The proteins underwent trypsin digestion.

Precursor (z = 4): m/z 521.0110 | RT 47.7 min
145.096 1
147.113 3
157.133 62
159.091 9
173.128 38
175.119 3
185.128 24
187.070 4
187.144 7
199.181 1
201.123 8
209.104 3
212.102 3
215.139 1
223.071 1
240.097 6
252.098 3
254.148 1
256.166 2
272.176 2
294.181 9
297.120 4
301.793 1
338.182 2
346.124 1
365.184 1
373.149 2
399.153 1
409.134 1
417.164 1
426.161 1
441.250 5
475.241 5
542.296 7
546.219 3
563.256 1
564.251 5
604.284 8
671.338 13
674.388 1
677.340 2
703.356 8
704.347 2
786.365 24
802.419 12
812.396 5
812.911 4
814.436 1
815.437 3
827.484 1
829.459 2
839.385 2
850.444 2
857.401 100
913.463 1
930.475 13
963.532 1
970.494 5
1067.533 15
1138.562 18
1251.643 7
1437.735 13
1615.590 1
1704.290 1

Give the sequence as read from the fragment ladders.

The neutral mass calculated from the precursor m/z 521.0110 and charge 4+ is 2080.015 Da.

For the y series, read from the C-terminus and start from water plus a proton (19.018):
y1 175.119: +156.101 = R
y2 338.182: +163.063 = Y
y3 475.241: +137.059 = H
y4 604.284: +129.043 = E
y5 703.356: +99.072 = V
y6 802.419: +99.063 = V
y7 930.475: +128.056 = Q
y8 1067.533: +137.058 = H
y9 1138.562: +71.029 = A
y10 1251.643: +113.081 = L/I
y11 1437.735: +186.092 = W
Last y -> MH+ (whole peptide): 643.29 = residues not identified by this step

That gives (643.29 Da)WLAHQVVEHYR; these steps do not settle the rest. Each L may be isoleucine.

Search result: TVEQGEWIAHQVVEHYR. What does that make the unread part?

TVEQGE accounts for the 643.29 gap (calc. 643.281).
Its calculated mass is 2080.013 Da, and the precursor gives 2080.015.

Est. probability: 99%
Peaks accounted for:
173.13  a2+
1138.56  y9+
1067.53  y8+
930.48  y7+
1437.74  y11+
802.42  y6+
159.09  immonium W
201.12  b2+
604.28  y4+
703.36  y5+
1251.64  y10+
475.24  y3+
812.40  y13++
175.12  y1+
338.18  y2+
373.15  int GEW
913.46  y7-NH3+
Likely interfering peptide: ALADETFFK, 2+, precursor 521.27. Ions: y1+ 147.11, b2+ 185.13, b3+ 256.17, y2+ 294.18, y3+ 441.25, y4+ 542.30, y5+ 671.34, y6+ 786.37, y7+ 857.40